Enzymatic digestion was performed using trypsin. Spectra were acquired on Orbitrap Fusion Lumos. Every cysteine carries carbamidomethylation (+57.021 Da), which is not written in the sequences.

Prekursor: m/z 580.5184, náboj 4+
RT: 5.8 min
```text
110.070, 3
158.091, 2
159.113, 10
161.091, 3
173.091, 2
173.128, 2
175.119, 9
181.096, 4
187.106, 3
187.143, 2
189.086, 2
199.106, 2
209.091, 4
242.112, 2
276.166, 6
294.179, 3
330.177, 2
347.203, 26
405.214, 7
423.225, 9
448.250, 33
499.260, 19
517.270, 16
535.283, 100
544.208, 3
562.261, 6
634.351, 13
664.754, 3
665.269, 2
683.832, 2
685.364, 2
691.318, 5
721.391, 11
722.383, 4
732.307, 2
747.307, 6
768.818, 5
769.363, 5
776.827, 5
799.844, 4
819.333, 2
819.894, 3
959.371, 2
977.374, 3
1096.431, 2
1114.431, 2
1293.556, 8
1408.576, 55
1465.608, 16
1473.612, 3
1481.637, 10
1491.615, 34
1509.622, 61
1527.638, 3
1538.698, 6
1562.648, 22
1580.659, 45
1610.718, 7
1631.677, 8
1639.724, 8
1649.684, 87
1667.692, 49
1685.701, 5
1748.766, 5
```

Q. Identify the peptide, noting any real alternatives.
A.
1. EPLTMHSDREDDTASVSTATR (0.99)

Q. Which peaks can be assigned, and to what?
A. imm(H) at 110.070, y1-NH3 at 158.091, int SV-CO at 159.113, int ST-CO at 161.091, int TA at 173.091, y1 at 175.119, int SV at 187.106, int ST at 189.086, a2 at 199.106, b2-H2O at 209.091, y2 at 276.166, y3-NH3 at 330.177, y3 at 347.203, b4-H2O at 423.225, y4 at 448.250, y5-H2O at 517.270, y5 at 535.283, y11 2+ at 562.261, y6 at 634.351, b6-H2O at 691.318, y7 at 721.391, b14 2+ at 799.844, b11-H2O at 1293.556, b12-H2O at 1408.576, b13-H2O at 1509.622, b13 at 1527.638, b14-H2O at 1580.659, y15 at 1610.718, b15-H2O at 1667.692, b15 at 1685.701

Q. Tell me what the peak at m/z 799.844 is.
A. For m/z 799.844, the assignment is b14 2+: the first 14 residues (EPLTMHSDREDDTA), charge 2+.

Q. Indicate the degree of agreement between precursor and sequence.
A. Theoretical m/z 580.5184; mass error 0.0 ppm.